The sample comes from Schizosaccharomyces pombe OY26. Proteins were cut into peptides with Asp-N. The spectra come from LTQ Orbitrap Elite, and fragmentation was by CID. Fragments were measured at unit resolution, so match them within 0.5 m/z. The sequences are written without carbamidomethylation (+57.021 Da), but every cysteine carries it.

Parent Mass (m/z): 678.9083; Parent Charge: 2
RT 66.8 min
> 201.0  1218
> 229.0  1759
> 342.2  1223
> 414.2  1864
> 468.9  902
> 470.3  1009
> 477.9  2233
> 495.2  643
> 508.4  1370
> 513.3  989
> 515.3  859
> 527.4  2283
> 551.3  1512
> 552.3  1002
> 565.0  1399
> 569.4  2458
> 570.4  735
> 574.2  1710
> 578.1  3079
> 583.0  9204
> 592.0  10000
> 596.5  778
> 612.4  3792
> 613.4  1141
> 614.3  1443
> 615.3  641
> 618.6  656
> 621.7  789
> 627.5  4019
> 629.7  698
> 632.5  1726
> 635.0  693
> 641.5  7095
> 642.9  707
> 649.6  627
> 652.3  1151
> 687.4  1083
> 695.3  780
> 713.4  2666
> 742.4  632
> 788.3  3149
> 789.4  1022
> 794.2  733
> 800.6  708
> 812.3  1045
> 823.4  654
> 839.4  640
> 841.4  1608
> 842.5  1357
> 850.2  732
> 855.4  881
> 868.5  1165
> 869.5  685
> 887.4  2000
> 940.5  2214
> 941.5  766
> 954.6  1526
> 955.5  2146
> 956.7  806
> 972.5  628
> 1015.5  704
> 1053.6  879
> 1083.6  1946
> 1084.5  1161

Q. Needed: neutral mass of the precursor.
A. 1355.802 Da, calculated as (m/z − 1.00728) × 2.

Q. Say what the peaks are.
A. y_7 at 687.4 | y_8 at 788.3 | y_9 at 887.4 | y_10 at 1015.5 | y_10(2+) at 508.4 | y_11(2+) at 565.0 | b_2 at 229.0 | b_3 at 342.2 | b_4 at 470.3 | b_5 at 569.4 | b_8 at 868.5 | b_9 at 955.5 | b_10 at 1083.6 | b_11(2+) at 592.0 | b_12(2+) at 641.5 | y_12-H2O(2+) at 612.4 | b_5-H2O at 551.3 | b_6-H2O at 652.3 | a_2 at 201.0 | b_5 13C at 570.4 | y_8 13C at 789.4 | b_10 13C at 1084.5

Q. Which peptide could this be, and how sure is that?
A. DIIKVTPTSKVVG, probability 0.99

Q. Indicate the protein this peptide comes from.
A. Pyruvate carboxylase (pyr1, Q9UUE1), residues 907 to 919.

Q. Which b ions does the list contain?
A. b2, b3, b4, b5, b8, b9, b10, b11 and b12.